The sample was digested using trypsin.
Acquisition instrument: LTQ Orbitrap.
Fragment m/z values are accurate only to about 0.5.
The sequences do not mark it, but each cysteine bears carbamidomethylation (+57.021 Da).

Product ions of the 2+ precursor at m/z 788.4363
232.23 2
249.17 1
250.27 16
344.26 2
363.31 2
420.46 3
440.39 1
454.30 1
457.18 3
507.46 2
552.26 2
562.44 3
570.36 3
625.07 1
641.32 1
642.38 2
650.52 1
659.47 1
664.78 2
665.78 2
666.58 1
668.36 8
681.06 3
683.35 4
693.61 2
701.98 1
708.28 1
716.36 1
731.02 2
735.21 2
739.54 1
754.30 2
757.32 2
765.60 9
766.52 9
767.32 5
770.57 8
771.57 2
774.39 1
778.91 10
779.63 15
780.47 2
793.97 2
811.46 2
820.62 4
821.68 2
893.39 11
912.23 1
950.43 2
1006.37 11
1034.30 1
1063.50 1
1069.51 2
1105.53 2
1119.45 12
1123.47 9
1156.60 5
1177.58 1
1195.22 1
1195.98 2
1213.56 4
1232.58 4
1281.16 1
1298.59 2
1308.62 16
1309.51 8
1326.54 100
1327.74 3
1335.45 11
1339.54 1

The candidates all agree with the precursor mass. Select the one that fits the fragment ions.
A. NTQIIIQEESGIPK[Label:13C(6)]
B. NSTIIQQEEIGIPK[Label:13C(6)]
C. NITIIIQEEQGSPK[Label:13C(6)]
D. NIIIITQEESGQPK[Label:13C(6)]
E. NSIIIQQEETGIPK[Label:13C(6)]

The answer is NTQIIIQEESGIPK[Label:13C(6)], option A.

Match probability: 0.99
Peaks accounted for: y_2-H2O+ 232.23 | y_2+ 250.27 | b_3+ 344.26 | y_4+ 420.46 | b_4+ 457.18 | y_5+ 507.46 | b_5+ 570.36 | y_12++ 681.06 | b_6+ 683.35 | y_7+ 765.60 | prec-H2O++ 779.63 | y_8+ 893.39 | y_9+ 1006.37 | b_9+ 1069.51 | y_10+ 1119.45 | b_10+ 1156.60 | b_11+ 1213.56 | y_11+ 1232.58 | b_12-H2O+ 1308.62 | b_12-H2O+ iso1 1309.51 | b_12+ 1326.54